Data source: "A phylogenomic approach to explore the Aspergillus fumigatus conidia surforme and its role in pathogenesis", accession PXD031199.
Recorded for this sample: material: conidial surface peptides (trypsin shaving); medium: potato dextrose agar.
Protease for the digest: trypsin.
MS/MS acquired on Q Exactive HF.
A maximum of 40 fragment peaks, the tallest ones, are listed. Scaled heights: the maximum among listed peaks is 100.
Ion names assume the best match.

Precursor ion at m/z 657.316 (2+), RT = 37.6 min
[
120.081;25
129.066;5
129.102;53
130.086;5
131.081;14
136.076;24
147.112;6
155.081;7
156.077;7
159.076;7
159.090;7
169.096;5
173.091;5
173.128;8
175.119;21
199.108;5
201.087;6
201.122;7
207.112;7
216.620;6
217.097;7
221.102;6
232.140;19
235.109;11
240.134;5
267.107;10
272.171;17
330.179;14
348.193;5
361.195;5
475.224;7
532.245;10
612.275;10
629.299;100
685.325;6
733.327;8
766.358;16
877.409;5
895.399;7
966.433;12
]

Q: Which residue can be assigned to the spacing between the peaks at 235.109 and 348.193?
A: The gap amounts to 113.084; the matching residue is leucine or isoleucine (L/I) at residue mass 113.084.

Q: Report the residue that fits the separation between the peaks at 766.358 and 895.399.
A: The observed gap, 129.041, agrees with the residue mass of glutamate (E), 129.043.

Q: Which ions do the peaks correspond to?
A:
m/z 629.299: y7
m/z 120.081: immonium F
m/z 175.119: y1
m/z 232.140: y2
m/z 766.358: y8
m/z 330.179: b3-H2O
m/z 966.433: y10
m/z 235.109: b2
m/z 612.275: y7-NH3
m/z 532.245: y6
m/z 267.107: int. EH
m/z 173.128: int. SL-CO
m/z 201.122: int. SL
m/z 207.112: a2
m/z 217.097: b2-H2O
m/z 895.399: y9
m/z 475.224: y5
m/z 155.081: int. PG
m/z 685.325: b6
m/z 201.087: int. AE
m/z 173.091: int. AE-CO
m/z 348.193: b3

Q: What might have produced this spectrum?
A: FSLAEHPGGGEGR
Assignment confidence: almost certain

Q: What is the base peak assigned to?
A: m/z 629.299 is assigned as y7, that is, the last 7 residues (PGGGEGR), charge 1+.

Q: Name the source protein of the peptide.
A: Uncharacterized protein (ALT_0147, A0AAN4PBJ1, Aspergillus lentulus), residues 109 to 121 (shared; other genes: 2).